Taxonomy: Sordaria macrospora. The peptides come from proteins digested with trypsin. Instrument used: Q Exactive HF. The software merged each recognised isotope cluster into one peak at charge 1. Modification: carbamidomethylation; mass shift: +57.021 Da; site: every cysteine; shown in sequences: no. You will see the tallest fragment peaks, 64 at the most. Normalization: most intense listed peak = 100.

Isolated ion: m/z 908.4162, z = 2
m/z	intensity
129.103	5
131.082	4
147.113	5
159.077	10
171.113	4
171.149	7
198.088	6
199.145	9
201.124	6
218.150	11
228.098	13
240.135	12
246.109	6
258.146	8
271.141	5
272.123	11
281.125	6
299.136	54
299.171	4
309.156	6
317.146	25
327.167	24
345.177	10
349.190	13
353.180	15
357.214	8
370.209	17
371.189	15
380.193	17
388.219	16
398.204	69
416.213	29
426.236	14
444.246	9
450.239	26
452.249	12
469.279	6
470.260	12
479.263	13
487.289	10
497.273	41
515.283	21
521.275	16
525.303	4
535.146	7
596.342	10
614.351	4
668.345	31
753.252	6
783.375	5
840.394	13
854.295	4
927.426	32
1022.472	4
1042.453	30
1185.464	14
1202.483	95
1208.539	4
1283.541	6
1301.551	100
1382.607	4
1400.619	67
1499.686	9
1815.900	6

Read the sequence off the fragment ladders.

The uncharged mass of the precursor at m/z 908.4162 (2+) is 1814.818 Da.

y fragments, read from the C-terminus, starting with one water and one proton (19.018):
y1 147.113: +128.095 = K
y2 218.150: +71.037 = A
y3 349.190: +131.040 = M
y4 450.239: +101.049 = T
y5 521.275: +71.036 = A
y6 668.345: +147.070 = F
y7 783.375: +115.030 = D
y8 840.394: +57.019 = G
y9 927.426: +87.032 = S
y10 1042.453: +115.027 = D
y11 1202.483: +160.030 = C(+57.02)
y12 1301.551: +99.068 = V
y13 1400.619: +99.068 = V
y14 1499.686: +99.067 = V
The last y ion falls 316.14 short of MH+, which corresponds to possibly C(+57.02) + R

The b ions, taken from the N-terminus, build up from a proton (1.007):
b2 159.077: +158.070 = possibly A + S, or G + T
b4 317.146: +158.069 = possibly A + S, or G + T
b5 416.213: +99.067 = V
b6 515.283: +99.070 = V
b7 614.351: +99.068 = V

Putting the steps together: <gap 158.070><gap 158.069>VVVCDSGDFATMAK. This is not a full sequence.

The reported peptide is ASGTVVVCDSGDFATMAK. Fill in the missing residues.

158.070 = AS (calculated 158.069)
158.069 = GT (calculated 158.069)
Peptide mass: 1814.818 Da (calculated).

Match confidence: 0.99
Labelled peaks:
  129.103 y1-H2O
  131.082 a2
  147.113 y1
  159.077 b2
  171.149 int(VV-CO)
  198.088 b3-H2O
  199.145 int(VV)
  201.124 y2-NH3
  218.150 y2
  228.098 int(SGT-H2O)
  240.135 int(GTV-H2O)
  246.109 int(SGT)
  258.146 int(GTV)
  299.136 b4-H2O
  317.146 b4
  345.177 int(SGTV)
  349.190 y3
  357.214 int(GTVV)
  388.219 a5
  398.204 b5-H2O
  416.213 b5
  450.239 y4
  487.289 a6
  497.273 b6-H2O
  515.283 b6
  521.275 y5
  596.342 b7-H2O
  614.351 b7
  668.345 y6
  783.375 y7
  840.394 y8
  927.426 y9
  1042.453 y10
  1185.464 y11-NH3
  1202.483 y11
  1283.541 y12-H2O
  1301.551 y12
  1382.607 y13-H2O
  1400.619 y13
  1499.686 y14